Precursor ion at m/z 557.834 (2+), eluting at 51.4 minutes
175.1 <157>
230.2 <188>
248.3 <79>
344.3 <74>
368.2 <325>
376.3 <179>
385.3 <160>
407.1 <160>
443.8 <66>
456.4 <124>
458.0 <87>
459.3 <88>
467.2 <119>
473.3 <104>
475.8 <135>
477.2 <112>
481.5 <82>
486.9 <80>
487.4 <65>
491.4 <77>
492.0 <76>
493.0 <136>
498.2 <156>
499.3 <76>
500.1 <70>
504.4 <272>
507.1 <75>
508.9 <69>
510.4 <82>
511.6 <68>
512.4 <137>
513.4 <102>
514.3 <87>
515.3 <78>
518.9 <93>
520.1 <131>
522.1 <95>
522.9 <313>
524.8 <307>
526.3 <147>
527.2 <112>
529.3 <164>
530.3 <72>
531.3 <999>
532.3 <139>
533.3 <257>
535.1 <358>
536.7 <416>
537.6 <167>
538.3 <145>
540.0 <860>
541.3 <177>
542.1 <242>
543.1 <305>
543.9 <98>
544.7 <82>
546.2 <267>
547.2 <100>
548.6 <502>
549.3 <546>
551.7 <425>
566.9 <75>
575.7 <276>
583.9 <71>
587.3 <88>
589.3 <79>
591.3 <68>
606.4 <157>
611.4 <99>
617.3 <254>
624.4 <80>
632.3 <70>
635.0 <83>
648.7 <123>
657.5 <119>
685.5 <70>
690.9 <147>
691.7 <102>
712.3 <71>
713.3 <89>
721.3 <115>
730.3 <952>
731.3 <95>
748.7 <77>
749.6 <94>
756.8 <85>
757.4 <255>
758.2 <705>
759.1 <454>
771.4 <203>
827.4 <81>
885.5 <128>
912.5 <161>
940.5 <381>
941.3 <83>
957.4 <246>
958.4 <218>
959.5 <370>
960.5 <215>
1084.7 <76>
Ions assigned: 175.1 (y1 +R) | 385.3 (y3 +PL) | 498.2 (y4 +L) | 611.4 (y5 +L) | 771.4 (y6 +C[Carbamidomethyl]) | 344.3 (b1 +[TMT6plex]-N) | 504.4 (b2 +C[Carbamidomethyl]) | 617.3 (b3 +L) | 730.3 (b4 +L) | 827.4 (b5 +P) | 940.5 (b6 +L) | 712.3 (b4-H2O) | 713.3 (b4-NH3) | 589.3 (a3) | 548.6 (p-H2O++) | 731.3 (b4 iso1)
First choice: [TMT6plex]-NC[Carbamidomethyl]LLPLR
Match probability: 98%
Other possibilities: none close
Chemical formula: C46[13C]4H88N13[15N]O12S; Matched intensity: 20%; Bond coverage: 6 of 6; From protein: DNA (cytosine-5)-methyltransferase 3-like (Dnmt3l, Q9CWR8); Position in protein: 402-408; Residues whose order the peaks leave open: none

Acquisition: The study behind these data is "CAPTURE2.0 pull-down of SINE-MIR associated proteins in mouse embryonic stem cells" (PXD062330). The sample material stems from Mus musculus. Recorded for this sample: strain: embryonic stem cells; material: cells; extract: CAPTURE2.0 biotin pull-down (biotinylated dCas9 with MIR-targeting sgRNAs). Protein cleavage by trypsin. Instrument: Orbitrap Eclipse, CID. Expect fragment mass errors of up to 0.5 m/z.